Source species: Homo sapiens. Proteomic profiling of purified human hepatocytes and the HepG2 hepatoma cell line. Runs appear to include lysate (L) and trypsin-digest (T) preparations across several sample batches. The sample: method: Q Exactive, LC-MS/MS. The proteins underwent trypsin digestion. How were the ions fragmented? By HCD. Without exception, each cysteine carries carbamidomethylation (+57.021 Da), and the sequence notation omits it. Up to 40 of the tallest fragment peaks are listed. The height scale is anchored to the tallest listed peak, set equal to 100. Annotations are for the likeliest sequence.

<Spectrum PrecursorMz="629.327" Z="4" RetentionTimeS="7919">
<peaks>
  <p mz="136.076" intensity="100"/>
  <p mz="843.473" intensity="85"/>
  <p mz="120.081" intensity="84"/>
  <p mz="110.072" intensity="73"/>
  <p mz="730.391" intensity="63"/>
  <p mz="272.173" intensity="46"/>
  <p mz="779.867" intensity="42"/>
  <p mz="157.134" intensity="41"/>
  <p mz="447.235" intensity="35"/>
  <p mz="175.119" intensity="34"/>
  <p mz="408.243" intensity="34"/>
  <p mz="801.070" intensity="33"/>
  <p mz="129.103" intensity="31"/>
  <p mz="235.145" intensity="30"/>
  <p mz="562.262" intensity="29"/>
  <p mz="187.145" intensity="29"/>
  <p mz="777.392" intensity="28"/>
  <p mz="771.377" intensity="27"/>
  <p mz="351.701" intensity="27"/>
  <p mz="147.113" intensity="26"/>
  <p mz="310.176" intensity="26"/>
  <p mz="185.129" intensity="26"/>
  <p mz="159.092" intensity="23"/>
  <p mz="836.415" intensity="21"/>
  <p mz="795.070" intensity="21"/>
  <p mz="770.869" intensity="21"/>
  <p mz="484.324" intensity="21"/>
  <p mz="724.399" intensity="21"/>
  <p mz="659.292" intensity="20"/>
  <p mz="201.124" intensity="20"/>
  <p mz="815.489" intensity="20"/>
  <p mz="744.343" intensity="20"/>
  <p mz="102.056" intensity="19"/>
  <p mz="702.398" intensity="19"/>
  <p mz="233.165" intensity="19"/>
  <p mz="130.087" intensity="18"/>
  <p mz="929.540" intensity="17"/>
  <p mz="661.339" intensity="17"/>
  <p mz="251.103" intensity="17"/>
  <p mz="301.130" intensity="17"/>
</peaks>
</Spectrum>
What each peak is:
147.113,y1+ +K
310.176,y2+ +Y
447.235,y3+ +H
562.262,y4+ +N(deam)
659.292,y10++
744.343,y12++ +GL
779.867,y13++ +A
836.415,y14++ +I
777.392,y19+++
801.070,y20+++ +A
185.129,b2+ +LA
730.391,b6+
843.473,b7+ +I
129.103,y1-H2O+
130.087,y1-NH3+
770.869,y13-H2O++
157.134,a2+
702.398,a6+
301.130,internal-HY
102.056,immonium E
110.072,immonium H
120.081,immonium F
136.076,immonium Y
771.377,y13-H2O++ 13C
Rank 1: LAERPYIIAGLHFDQEVN(deam)HYK
Confidence: confident, 98%
Mods: deamidation on N18; Elemental formula: C116H172N30O33; Intensity explained: 70%; Source protein: Ethanolamine-phosphate cytidylyltransferase (PCYT2, Q99447)